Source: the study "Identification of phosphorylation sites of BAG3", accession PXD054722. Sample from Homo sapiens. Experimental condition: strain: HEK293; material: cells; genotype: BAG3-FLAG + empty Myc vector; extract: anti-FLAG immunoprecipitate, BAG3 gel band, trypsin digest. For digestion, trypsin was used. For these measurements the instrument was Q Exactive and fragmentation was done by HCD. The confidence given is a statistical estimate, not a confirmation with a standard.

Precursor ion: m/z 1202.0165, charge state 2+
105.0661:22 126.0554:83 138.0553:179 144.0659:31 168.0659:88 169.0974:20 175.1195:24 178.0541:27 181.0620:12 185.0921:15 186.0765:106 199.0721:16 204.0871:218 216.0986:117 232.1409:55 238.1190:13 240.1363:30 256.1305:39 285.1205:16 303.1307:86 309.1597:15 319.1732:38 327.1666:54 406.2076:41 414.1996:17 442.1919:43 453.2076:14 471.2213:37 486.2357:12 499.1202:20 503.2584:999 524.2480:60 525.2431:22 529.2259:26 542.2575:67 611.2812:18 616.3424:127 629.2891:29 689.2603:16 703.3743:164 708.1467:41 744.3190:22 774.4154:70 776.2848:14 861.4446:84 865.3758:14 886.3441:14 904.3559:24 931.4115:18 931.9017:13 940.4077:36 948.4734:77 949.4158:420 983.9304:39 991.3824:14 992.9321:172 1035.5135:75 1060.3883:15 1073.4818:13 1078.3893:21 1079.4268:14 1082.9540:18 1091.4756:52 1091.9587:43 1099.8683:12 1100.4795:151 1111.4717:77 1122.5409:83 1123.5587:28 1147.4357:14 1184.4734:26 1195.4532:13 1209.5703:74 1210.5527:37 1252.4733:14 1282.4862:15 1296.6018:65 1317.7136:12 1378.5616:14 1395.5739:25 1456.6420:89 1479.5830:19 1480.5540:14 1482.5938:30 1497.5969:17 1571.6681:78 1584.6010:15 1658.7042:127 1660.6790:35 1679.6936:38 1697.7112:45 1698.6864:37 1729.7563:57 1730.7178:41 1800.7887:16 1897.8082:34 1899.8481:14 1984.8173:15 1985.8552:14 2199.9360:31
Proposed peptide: SQSPAASDC[Carbamidomethyl]SSSSSSASLPSSGR + O-linked sugar of composition HexNAc1 (+203.079 Da) (site open)
Probability: 90%
Fragment matches: 175.1195 -> y(1) | 232.1409 -> y(2) | 319.1732 -> y(3) | 406.2076 -> y(4) | 503.2584 -> y(5) | 616.3424 -> y(6) | 703.3743 -> y(7) | 774.4154 -> y(8) | 861.4446 -> y(9) | 948.4734 -> y(10) | 1035.5135 -> y(11) | 1122.5409 -> y(12) | 1209.5703 -> y(13) | 1296.6018 -> y(14) | 1456.6420 -> y(15) | 1571.6681 -> y(16) | 1658.7042 -> y(17) | 1729.7563 -> y(18) | 865.3758 -> y(18)^2 | 1800.7887 -> y(19) | 1897.8082 -> y(20) | 949.4158 -> y(20)^2 | 992.9321 -> y(21)^2 | 216.0986 -> b(2) | 303.1307 -> b(3) | 471.2213 -> b(5) | 542.2575 -> b(6) | 629.2891 -> b(7) | 744.3190 -> b(8) | 904.3559 -> b(9) | 991.3824 -> b(10) | 1252.4733 -> b(13) | 1497.5969 -> b(16) | 1584.6010 -> b(17) | 1697.7112 -> b(18) | 486.2357 -> y(5)-17 | 940.4077 -> y(20)-18^2 | 983.9304 -> y(21)-18^2 | 199.0721 -> b(2)-17 | 285.1205 -> b(3)-18 | 453.2076 -> b(5)-18 | 524.2480 -> b(6)-18 | 611.2812 -> b(7)-18 | 886.3441 -> b(9)-18 | 1060.3883 -> b(11)-18 | 1147.4357 -> b(12)-18 | 1479.5830 -> b(16)-18 | 1480.5540 -> b(16)-17 | 1679.6936 -> b(18)-18 | 138.0553 -> oxonium HexNAc fragment | 144.0659 -> oxonium HexNAc fragment | 168.0659 -> oxonium HexNAc-2H2O | 186.0765 -> oxonium HexNAc-H2O | 204.0871 -> oxonium HexNAc | 1100.4795 -> Y0^2 | 2199.9360 -> Y0 | 169.0974 -> int(PA) | 185.0921 -> int(SP) | 238.1190 -> int(SPA-18) | 240.1363 -> int(PAA) | 256.1305 -> int(SPA) | 327.1666 -> int(SPAA) | 442.1919 -> int(PAASD)